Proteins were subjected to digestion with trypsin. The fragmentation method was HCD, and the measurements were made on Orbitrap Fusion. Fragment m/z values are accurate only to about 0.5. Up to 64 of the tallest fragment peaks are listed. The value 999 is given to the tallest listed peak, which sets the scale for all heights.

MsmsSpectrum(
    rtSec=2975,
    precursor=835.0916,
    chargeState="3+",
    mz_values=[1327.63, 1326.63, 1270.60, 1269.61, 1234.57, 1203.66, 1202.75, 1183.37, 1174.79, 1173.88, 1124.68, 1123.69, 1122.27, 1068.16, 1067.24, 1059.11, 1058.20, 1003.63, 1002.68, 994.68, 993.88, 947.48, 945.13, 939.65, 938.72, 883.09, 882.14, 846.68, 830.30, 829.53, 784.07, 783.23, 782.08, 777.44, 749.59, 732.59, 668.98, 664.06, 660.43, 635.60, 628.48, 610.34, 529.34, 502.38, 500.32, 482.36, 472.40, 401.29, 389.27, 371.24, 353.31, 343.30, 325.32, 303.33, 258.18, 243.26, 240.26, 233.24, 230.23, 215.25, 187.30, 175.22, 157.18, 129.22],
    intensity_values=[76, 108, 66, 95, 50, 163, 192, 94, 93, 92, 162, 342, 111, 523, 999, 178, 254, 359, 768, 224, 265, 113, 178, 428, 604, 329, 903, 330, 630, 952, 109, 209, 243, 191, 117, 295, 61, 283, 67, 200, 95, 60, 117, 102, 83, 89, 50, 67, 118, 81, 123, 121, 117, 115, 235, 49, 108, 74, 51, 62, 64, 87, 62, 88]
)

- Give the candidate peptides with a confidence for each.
  VGTLEQLAEVHGPPQSAEMPEKR
Match confidence: 0.99

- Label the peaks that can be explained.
  a2 (129.22), y1 (175.22), a3 (230.23), b3-H2O (240.26), b3 (258.18), y2 (303.33), a4 (343.30), b4-H2O (353.31), b4 (371.24), a5 (472.40), b5-H2O (482.36), b5 (500.32), y4 (529.34), b6-H2O (610.34), b6 (628.48), y11++ (635.60), y5 (660.43), y12++ (664.06), y18+++ (668.98), y13++ (732.59), y20+++ (749.59), y14++ (782.08), prec-H2O+++ (829.53), y15++ (846.68), y16++ (882.14), y17++ (938.72), y8 (947.48), y18++ (1002.68), y19-H2O++ (1058.20), y19++ (1067.24), y20++ (1123.69), y22++ (1202.75), b12 (1234.57), y11 (1269.61), y11 M+1 (1270.60), y12 (1326.63), y12 M+1 (1327.63)

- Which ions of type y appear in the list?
  y1, y2, y4, y5, y8, y11, y12, y13, y14, y15, y16, y17, y18, y19, y20 and y22.

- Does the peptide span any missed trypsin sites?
  1, after K22.